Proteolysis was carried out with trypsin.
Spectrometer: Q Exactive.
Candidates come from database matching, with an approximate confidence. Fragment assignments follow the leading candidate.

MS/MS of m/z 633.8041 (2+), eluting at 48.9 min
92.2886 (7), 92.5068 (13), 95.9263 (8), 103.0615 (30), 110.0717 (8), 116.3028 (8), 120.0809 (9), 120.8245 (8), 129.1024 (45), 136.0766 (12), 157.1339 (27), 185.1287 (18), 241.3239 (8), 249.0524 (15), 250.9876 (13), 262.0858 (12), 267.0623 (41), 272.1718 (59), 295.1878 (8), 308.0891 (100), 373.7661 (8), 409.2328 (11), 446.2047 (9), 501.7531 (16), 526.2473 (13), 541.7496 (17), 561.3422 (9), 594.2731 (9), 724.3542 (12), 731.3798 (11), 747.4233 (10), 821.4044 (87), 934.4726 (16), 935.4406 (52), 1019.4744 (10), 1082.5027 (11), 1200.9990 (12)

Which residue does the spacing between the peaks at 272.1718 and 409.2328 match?
The separation is 137.0610, consistent with histidine (H) at residue mass 137.0589.

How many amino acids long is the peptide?
Number of residues: 10.

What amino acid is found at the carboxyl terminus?
It is arginine (R).

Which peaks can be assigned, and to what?
y2 +PR 272.1718; y3 +H 409.2328; y5 +EW 724.3542; y6 +P 821.4044; y7 +N 935.4406; y8 +M(ox) 1082.5027; y8^2+ 541.7496; b2 +AL 185.1287; b4 +M(ox)N 446.2047; a2 157.1339; M(ox)N internal 262.0858; imm(H) 110.0717

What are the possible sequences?
ALM(ox)NPEWHPR, near certain

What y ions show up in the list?
y2, y3, y5, y6, y7 and y8.

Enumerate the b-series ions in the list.
b2 and b4.

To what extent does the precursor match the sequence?
The mass error is -3.1 ppm, as the calculated m/z is 633.8060.